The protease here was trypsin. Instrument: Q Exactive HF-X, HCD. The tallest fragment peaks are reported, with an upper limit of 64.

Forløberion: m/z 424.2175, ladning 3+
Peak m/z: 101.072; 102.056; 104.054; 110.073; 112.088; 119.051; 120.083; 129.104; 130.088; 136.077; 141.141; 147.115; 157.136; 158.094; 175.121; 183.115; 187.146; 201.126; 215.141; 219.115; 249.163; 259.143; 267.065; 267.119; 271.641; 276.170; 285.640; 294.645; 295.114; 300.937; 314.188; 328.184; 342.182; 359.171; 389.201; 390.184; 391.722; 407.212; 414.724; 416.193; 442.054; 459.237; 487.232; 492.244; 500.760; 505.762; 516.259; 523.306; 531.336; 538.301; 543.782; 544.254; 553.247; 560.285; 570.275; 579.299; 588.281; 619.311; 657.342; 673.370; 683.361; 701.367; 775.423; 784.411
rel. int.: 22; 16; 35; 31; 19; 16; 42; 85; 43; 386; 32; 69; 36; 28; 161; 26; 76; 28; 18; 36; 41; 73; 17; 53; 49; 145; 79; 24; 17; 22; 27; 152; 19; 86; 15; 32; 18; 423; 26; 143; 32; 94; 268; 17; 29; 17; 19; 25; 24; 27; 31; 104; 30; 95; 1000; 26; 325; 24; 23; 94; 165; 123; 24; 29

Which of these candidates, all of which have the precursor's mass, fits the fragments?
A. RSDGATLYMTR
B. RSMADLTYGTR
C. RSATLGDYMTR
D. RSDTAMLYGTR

A = RSDGATLYMTR.

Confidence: confident
Peak identities: 570.275 y4; 407.212 y3; 136.077 Imm-Y; 588.281 b6; 487.232 b5; 683.361 y5; 175.121 y1; 276.170 y2; 416.193 b4; 701.367 b7; 560.285 a6; 459.237 a5; 673.370 a7; 359.171 b3; 285.640 y4^2; 187.146 int TL-CO; 259.143 y2-NH3; 267.119 int YM-CO; 104.054 Imm-M; 390.184 y3-NH3; 553.247 y4-NH3; 784.411 y6; 158.094 y1-NH3; 294.645 b6^2; 112.088 Imm-R-NH3; 342.182 y5^2; 215.141 int TL; 295.114 int YM; 389.201 y3-H2O